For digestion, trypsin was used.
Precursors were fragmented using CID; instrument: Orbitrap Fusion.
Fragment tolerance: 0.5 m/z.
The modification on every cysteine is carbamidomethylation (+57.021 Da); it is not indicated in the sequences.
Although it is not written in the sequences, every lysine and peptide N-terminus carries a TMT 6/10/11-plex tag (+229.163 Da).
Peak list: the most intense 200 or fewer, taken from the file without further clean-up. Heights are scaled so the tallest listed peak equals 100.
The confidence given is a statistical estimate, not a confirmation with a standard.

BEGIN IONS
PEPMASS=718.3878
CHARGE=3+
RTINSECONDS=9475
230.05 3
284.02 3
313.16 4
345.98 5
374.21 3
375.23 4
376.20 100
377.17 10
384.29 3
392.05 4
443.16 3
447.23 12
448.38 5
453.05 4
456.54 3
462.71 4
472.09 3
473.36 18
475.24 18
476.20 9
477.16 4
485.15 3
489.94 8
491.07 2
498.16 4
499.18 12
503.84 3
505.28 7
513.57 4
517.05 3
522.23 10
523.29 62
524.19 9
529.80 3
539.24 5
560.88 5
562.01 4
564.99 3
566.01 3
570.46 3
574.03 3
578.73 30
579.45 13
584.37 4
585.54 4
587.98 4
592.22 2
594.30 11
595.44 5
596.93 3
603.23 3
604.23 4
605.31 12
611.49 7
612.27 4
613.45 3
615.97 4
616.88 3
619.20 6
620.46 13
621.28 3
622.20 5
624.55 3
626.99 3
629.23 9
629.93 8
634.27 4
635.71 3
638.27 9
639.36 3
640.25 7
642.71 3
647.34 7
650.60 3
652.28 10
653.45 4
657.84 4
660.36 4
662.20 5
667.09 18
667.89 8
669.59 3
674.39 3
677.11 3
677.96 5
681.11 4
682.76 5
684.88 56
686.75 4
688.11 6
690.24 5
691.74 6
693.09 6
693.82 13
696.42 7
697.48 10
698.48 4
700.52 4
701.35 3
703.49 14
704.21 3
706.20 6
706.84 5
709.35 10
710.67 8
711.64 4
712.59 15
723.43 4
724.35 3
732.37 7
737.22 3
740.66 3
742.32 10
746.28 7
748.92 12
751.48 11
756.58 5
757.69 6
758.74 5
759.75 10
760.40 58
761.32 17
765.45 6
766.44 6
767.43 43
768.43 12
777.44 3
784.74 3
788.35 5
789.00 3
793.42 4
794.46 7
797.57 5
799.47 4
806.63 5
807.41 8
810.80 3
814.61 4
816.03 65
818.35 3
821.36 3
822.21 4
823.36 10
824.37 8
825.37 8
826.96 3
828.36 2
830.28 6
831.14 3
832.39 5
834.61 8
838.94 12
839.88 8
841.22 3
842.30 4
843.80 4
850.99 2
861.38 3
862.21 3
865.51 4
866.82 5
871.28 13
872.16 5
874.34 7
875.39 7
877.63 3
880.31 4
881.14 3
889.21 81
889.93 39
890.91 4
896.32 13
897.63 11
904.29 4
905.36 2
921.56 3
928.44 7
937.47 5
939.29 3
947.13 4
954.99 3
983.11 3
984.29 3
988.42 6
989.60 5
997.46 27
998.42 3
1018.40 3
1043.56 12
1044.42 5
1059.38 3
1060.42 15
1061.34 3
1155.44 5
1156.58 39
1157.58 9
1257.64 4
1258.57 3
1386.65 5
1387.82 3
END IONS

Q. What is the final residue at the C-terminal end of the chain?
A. K (lysine).

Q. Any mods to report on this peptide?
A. No.

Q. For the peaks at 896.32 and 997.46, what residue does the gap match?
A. A difference of 101.14 is observed; it matches threonine (T), residue mass 101.05.

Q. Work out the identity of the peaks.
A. 376.20 = y1; 523.29 = y2; 652.28 = y3; 767.43 = y4; 896.32 = y5; 997.46 = y6; 499.18 = y6^2+; 697.48 = y10^2+; 647.34 = b4; 760.40 = b5; 928.44 = b7; 1043.56 = b8; 522.23 = b8^2+; 1156.58 = b9; 578.73 = b9^2+; 1257.64 = b10; 1386.65 = b11; 693.82 = b11^2+; 751.48 = b12^2+; 816.03 = b13^2+; 889.93 = b14^2+; 620.46 = b10-H2O^2+; 684.88 = b11-H2O^2+; 629.23 = b10^2+ or b4-H2O; 742.32 = b12-H2O^2+ or b5-H2O; 712.59 = parent-H2O^3+; 524.19 = y2 iso1; 653.45 = y3 iso1; 761.32 = b5 iso1; 768.43 = y4 iso1; 998.42 = y6 iso1; 1044.42 = b8 iso1; 1157.58 = b9 iso1; 1258.57 = b10 iso1; 1387.82 = b11 iso1

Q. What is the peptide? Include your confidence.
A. FVGNLPADITEDEFK
Match confidence: high

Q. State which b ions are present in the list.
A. b4, b5, b7, b8, b9, b10, b11, b12, b13 and b14.